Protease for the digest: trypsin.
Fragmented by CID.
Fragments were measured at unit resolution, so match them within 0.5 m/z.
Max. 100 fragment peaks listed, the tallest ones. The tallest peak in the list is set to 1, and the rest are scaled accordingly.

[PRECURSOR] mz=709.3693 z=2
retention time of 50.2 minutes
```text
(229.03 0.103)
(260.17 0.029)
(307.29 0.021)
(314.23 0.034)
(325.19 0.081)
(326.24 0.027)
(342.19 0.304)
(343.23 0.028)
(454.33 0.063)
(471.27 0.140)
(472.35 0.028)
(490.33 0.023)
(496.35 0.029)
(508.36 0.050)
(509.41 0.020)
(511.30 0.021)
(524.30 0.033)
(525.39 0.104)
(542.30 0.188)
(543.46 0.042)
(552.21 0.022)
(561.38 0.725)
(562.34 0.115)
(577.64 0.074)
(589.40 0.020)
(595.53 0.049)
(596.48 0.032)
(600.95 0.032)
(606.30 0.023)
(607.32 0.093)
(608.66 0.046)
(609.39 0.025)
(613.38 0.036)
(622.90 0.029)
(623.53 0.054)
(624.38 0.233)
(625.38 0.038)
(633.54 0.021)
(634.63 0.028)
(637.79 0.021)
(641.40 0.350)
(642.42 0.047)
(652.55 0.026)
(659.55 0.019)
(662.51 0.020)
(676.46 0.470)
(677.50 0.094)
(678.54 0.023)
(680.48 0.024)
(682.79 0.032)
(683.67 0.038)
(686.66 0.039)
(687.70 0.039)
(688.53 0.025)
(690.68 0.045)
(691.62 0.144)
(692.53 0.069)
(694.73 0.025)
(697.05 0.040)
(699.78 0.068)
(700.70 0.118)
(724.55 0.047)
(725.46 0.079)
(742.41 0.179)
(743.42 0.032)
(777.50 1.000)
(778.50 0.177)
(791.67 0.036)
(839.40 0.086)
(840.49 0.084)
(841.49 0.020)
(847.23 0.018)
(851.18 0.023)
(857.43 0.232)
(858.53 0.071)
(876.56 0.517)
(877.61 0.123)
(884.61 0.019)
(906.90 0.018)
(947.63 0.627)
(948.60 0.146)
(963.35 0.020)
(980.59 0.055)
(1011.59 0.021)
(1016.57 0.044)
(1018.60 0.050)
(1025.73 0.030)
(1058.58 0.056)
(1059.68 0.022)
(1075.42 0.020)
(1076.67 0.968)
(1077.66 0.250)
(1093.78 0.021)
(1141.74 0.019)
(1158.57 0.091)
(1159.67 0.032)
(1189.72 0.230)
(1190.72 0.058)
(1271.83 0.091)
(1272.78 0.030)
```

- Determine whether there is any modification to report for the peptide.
  No.

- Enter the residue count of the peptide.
  Length: 13 residues.

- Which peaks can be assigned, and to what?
  y7 777.50, y10 1076.67, y5 561.38, y9 947.63, y8 876.56, y6 676.46, b6 641.40, b3 342.19, y10 13C 1077.66, b6-NH3 624.38, b8 857.43, y11 1189.72, b5 542.30, b7 742.41, y7 13C 778.50, y9 13C 948.60, b4 471.27, y8 13C 877.61, parent-H2O 2+ 700.70, y5 13C 562.34, b5-NH3 525.39, b2 229.03, y6 13C 677.50, b11 1158.57, b12 1271.83, b8-H2O 839.40, b3-NH3 325.19, b7-NH3 725.46, b4-NH3 454.33, y11 13C 1190.72, y10-H2O 1058.58, b6 13C 642.42, b6-NH3 13C 625.38, a6 613.38, a3 314.23, b5-H2O 524.30, b7 13C 743.42, b11 13C 1159.67, b12 13C 1272.78, y2 260.17, b4 13C 472.35, b10 1011.59

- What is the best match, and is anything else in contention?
  NNIEAVTDPGFIK
Certainty: confident, 99%

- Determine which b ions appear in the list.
  b2, b3, b4, b5, b6, b7, b8, b10, b11 and b12.